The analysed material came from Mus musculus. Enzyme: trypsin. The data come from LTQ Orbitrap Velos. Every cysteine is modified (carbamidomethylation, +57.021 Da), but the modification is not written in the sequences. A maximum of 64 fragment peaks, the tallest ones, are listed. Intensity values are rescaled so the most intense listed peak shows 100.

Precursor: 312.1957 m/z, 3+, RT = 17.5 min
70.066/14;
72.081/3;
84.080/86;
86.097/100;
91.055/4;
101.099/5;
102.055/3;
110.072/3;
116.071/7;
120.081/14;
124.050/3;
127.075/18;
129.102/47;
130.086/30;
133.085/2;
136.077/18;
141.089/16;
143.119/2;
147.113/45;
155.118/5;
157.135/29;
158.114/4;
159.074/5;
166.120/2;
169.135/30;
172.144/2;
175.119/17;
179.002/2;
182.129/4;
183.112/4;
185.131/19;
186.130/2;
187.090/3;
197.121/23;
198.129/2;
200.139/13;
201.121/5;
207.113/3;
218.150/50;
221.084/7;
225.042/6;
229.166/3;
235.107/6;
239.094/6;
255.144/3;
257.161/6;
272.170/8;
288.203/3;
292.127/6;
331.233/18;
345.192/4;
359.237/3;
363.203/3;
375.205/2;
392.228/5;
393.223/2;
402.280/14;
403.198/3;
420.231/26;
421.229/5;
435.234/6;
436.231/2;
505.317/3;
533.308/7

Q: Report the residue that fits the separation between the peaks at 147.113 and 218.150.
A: Gap of 71.037 observed, consistent with residue mass 71.037 for alanine (A).

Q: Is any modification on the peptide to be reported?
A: No reportable modification.

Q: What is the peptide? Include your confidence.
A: KAYGLALAK
Confidence in the match: high

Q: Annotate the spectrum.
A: 86.097 Imm-L/I; 84.080 Imm-K-NH3; 218.150 y(2); 129.102 y(1)-H2O; 147.113 y(1); 130.086 y(1)-NH3; 136.077 Imm-Y; 331.233 y(3); 200.139 b(2); 533.308 b(5); 235.107 int AY; 292.127 int AYG; 201.121 y(2)-NH3; 183.112 b(2)-NH3; 345.192 b(3)-H2O; 182.129 b(2)-H2O; 403.198 b(4)-NH3; 363.203 b(3); 505.317 a(5); 207.113 int AY-CO; 172.144 a(2); 166.120 y(3)++